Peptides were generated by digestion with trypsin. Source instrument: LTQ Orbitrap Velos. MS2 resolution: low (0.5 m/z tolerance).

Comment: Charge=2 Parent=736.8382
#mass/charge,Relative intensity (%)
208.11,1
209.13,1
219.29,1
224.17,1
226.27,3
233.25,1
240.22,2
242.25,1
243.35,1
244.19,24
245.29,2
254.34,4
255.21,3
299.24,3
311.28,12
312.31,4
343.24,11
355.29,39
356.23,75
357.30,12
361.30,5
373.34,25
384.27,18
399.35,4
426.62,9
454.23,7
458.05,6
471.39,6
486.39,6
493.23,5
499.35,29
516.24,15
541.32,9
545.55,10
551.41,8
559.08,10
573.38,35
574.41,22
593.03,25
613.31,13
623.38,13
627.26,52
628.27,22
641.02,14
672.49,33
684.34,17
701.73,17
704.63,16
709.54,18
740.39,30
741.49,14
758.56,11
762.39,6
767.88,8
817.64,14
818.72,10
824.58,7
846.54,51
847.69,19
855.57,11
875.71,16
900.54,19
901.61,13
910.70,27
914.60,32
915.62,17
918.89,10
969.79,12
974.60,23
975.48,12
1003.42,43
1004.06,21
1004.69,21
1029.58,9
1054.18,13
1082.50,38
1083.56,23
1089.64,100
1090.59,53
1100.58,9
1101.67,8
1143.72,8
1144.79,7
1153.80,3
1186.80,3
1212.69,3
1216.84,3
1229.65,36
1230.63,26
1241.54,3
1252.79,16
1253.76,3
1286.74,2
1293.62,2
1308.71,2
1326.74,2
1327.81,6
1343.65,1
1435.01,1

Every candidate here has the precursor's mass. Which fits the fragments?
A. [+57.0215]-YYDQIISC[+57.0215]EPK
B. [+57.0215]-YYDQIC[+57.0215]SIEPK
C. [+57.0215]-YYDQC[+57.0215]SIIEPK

B, namely [+57.0215]-YYDQIC[+57.0215]SIEPK. Matches among the b and y ions: 14 for A, 17 for B and 15 for C.

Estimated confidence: high
Peak assignments: 226.27 [y2-H2O+] | 244.19 [y2+] | 355.29 [y3-H2O+] | 356.23 [a2+] | 373.34 [y3+] | 384.27 [b2+] | 471.39 [a3+] | 486.39 [y4+] | 499.35 [b3+] | 545.55 [y9++] | 573.38 [y5+] | 627.26 [b4+] | 628.27 [b4+ isotope] | 740.39 [b5+] | 741.49 [b5+ isotope] | 846.54 [y7+] | 847.69 [y7+ isotope] | 900.54 [b6+] | 901.61 [b6+ isotope] | 974.60 [y8+] | 975.48 [y8+ isotope] | 1082.50 [b8-H2O+] | 1089.64 [y9+] | 1090.59 [y9+ isotope] | 1100.58 [b8+] | 1212.69 [b9-NH3+] | 1229.65 [b9+] | 1230.63 [b9+ isotope] | 1252.79 [y10+] | 1253.76 [y10+ isotope] | 1308.71 [b10-H2O+] | 1326.74 [b10+]